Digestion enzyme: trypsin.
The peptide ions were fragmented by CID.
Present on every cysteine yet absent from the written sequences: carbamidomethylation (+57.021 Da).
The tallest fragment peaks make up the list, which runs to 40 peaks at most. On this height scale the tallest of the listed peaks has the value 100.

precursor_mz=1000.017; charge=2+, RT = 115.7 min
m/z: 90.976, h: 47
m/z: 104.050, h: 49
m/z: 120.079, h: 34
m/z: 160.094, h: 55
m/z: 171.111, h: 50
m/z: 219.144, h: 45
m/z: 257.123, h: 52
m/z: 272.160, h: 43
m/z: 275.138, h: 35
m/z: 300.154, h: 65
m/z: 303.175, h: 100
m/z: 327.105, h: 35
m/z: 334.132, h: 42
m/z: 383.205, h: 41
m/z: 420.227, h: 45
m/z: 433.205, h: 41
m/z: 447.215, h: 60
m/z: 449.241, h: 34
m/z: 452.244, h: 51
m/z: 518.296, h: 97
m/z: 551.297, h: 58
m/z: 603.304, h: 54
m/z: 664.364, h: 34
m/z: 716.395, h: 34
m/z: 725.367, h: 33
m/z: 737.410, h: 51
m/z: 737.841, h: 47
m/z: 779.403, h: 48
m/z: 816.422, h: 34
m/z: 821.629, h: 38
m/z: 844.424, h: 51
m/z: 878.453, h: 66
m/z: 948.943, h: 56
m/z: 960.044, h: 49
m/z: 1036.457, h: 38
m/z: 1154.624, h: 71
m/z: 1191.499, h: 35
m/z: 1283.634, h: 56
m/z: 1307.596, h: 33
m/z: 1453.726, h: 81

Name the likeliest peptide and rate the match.
LGEFVGLQNYVDLFTGAR
Chance of being right: 0.99

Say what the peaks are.
120.079 Imm-F
171.111 b_2+
272.160 a_3+
300.154 b_3+
303.175 y_3+
433.205 internal GEFV
447.215 b_4+
551.297 y_5+
603.304 b_6+
664.364 y_6+
716.395 b_7+
779.403 y_7+
878.453 y_8+
1283.634 y_11+
1453.726 y_13+